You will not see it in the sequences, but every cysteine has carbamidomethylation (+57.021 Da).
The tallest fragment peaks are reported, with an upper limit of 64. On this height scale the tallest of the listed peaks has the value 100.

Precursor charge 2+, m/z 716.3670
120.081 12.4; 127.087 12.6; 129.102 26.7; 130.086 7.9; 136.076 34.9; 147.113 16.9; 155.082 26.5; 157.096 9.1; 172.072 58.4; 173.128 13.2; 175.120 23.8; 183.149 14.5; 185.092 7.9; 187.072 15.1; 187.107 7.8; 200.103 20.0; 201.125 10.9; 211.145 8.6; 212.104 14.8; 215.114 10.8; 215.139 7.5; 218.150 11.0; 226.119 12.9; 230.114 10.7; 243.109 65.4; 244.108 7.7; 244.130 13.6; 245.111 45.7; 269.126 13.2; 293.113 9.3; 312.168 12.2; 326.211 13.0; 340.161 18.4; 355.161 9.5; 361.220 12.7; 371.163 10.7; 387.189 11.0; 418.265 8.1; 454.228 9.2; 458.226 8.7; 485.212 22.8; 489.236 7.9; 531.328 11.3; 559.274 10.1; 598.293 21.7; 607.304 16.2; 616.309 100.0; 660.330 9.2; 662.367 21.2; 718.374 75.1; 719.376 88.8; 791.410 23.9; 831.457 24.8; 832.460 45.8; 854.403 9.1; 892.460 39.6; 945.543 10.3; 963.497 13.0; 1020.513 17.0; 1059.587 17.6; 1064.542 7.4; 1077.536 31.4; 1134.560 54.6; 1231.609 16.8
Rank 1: LSPGGGATEMAVSVR [secure, 99%]
Formula: C59H102N18O21S
Matched intensity: 44%
Backbone bonds with an ion: 11 of 14
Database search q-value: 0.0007
Precursor neutral mass: 1430.719 Da
Peak identities: int(GGG) 172.072 | a2+ 173.128 | y1+ 175.120 | b2+ 201.125 | int(PGG) 212.104 | int(GAT) 230.114 | int(GGGA) 243.109 | int(PGGG) 269.126 | int(PGGGA) 340.161 | y3+ 361.220 | y5+ 531.328 | y12-NH3++ 559.274 | y13-H2O++ 607.304 | y13++ 616.309 | y6+ 662.367 | y7+ 791.410 | y8+ 892.460 | y9+ 963.497 | y10+ 1020.513 | y11+ 1077.536 | y12+ 1134.560 | y13+ 1231.609

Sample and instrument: Sample source (organism): Sporothrix sp. Digest: trypsin. Acquisition: HCD on Orbitrap Exploris 480.